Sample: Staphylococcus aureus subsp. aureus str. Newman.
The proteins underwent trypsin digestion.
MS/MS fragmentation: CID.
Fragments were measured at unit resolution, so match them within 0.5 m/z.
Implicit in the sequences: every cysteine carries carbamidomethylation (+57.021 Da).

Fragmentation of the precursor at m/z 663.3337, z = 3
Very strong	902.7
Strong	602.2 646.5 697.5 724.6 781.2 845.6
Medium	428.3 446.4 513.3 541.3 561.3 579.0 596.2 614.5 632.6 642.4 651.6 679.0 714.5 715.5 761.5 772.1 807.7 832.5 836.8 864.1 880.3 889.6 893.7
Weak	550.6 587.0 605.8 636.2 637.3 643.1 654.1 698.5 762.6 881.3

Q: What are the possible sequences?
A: AINEIRPGM[Oxidation]TGAEADAISR
Reliability: 99%
Runners-up: none

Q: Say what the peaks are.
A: 446.4 y4; 561.3 y5; 632.6 y6; 761.5 y7; 832.5 y8; 889.6 y9; 646.5 y13^2; 724.6 y14^2; 781.2 y15^2; 845.6 y16^2; 902.7 y17^2; 602.2 y17^3; 697.5 b6; 579.0 b11^2; 614.5 b12^2; 679.0 b13^2; 714.5 b14^2; 807.7 b16^2; 864.1 b17^2; 893.7 y17-18^2; 772.1 b15^2 or y15-18^2; 698.5 b6+i; 762.6 y7+i

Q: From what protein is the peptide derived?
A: Proline dipeptidase (NWMN_1434, A0A0H3KCW8), residues 250 to 268.

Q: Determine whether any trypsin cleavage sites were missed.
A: None were missed.